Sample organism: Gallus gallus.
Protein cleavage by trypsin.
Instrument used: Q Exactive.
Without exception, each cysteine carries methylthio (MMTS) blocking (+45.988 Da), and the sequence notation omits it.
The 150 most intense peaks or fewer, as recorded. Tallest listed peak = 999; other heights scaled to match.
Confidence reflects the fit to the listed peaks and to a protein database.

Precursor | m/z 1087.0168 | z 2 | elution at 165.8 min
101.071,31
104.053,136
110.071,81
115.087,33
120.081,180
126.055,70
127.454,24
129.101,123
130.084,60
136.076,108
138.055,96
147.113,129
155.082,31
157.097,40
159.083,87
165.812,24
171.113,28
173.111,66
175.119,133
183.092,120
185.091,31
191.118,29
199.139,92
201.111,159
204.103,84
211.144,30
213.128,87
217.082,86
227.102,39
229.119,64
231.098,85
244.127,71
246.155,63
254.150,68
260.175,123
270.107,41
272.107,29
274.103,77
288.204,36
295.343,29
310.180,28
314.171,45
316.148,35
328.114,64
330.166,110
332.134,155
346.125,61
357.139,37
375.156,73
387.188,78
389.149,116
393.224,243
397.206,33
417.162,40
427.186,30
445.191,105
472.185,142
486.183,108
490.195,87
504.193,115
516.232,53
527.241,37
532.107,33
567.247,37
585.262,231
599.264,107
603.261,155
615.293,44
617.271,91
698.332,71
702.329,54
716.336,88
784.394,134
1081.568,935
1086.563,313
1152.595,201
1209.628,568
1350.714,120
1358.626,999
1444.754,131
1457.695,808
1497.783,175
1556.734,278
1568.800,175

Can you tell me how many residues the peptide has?
20 residues long.

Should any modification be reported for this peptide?
The answer is no.

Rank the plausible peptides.
LSADTEVVCGAPSIYLDFAR
P(correct): 0.99
Runners-up: -

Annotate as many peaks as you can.
120.081	F immonium
136.076	Y immonium
157.097	int. PS-CO
175.119	y1
185.091	int. PS
217.082	int. DT
229.119	int. EV
231.098	int. TE
246.155	y2
254.150	b3-H2O
274.103	int. SAD
328.114	int. DTE-H2O
330.166	int. TEV
346.125	int. DTE
387.188	b4
393.224	y3
417.162	int. ADTE
445.191	int. DTEV
599.264	b6-H2O
617.271	b6
698.332	b7-H2O
716.336	b7
784.394	y6
1081.568	y9
1152.595	y10
1209.628	y11
1358.626	y12
1457.695	y13
1556.734	y14

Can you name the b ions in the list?
b4, b6 and b7.

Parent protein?
Triosephosphate isomerase (TPI1, P00940), residues 33 to 52.

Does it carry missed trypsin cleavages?
Missed sites: 0.

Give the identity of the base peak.
At m/z 1358.626 the ion is y12, which denotes the last 12 residues (CGAPSIYLDFAR), charge 1+.